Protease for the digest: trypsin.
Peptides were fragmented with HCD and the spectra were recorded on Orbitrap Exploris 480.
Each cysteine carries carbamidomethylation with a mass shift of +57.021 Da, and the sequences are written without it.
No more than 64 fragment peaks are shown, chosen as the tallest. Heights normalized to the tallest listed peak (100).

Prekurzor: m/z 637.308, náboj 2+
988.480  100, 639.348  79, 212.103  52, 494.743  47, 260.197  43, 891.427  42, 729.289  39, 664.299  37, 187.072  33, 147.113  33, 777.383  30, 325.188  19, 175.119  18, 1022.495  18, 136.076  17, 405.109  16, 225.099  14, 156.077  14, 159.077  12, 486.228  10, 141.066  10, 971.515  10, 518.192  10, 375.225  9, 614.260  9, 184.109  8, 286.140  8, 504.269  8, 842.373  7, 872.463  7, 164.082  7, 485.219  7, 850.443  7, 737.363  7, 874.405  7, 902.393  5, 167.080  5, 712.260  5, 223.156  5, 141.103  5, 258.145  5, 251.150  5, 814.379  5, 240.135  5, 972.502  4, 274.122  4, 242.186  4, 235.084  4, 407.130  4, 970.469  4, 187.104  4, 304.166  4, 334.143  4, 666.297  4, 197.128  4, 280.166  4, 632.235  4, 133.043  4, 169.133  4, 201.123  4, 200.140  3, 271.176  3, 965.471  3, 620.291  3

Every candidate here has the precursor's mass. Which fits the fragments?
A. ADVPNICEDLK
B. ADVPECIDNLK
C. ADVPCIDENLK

A; ADVPNICEDLK. A count of matched b and y ions gives 11 for A, 7 for B and 7 for C.

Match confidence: very strong, 99%
Assigned peaks:
133.04: immonium C(cam)
147.11: y1+
159.08: a2+
169.13: internal VP-CO
184.11: internal PN-CO
187.07: b2+
197.13: internal VP
212.10: internal PN
242.19: y2-H2O+
258.15: a3+
260.20: y2+
274.12: internal IC
286.14: b3+
325.19: internal PNI
375.23: y3+
405.11: internal CED
485.22: internal PNIC
486.23: y8-NH3++
494.74: y8++
504.27: y4+
518.19: internal ICED
614.26: internal PNICE
664.30: y5+
729.29: internal PNICED
777.38: y6+
874.41: y7-NH3+
891.43: y7+
970.47: y8-H2O+
988.48: y8+